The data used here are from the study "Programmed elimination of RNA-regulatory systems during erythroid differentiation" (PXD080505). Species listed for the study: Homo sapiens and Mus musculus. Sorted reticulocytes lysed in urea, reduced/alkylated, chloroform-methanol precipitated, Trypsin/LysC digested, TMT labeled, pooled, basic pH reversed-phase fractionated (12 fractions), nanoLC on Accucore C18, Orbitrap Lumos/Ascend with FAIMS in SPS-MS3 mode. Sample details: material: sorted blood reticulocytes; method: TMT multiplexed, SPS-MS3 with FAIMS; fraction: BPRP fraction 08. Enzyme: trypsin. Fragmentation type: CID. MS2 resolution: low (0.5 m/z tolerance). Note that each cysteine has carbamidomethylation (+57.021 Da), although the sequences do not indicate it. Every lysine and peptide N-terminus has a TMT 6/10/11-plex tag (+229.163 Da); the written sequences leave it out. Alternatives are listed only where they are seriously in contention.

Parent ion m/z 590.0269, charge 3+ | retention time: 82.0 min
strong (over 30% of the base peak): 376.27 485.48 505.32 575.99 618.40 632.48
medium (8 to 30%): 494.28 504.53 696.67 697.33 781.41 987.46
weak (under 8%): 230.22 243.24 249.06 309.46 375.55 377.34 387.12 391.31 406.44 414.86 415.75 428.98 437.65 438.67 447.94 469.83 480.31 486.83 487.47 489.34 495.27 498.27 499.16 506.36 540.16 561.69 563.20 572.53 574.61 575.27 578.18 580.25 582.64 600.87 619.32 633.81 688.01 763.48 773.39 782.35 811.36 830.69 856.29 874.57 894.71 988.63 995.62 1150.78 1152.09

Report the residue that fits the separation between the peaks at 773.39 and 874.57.
The residue mass of threonine (T) is 101.05, which matches the gap of 101.18.

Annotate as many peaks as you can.
* 376.27 = y1
* 505.32 = y2
* 618.40 = y3
* 781.41 = y4
* 391.31 = y4^2
* 447.94 = y5^2
* 498.27 = y6^2
* 563.20 = b3
* 773.39 = b5
* 874.57 = b6
* 987.46 = b7
* 494.28 = b7^2
* 1150.78 = b8
* 575.99 = b8^2
* 632.48 = b9^2
* 696.67 = b10^2
* 489.34 = y6-H2O^2
* 428.98 = b6-H2O^2
* 485.48 = b7-H2O^2
* 377.34 = y1+i
* 506.36 = y2+i
* 619.32 = y3+i
* 782.35 = y4+i
* 988.63 = b7+i

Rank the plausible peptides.
- IGYPITLYLEK, fairly high
- LGYPITLYLEK, very low
Mass alone cannot separate the I and L versions.

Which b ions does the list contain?
b3, b5, b6, b7, b8, b9 and b10.

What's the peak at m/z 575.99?
m/z 575.99 is due to b8^2, that is, the first 8 residues (IGYPITLY), charge 2+.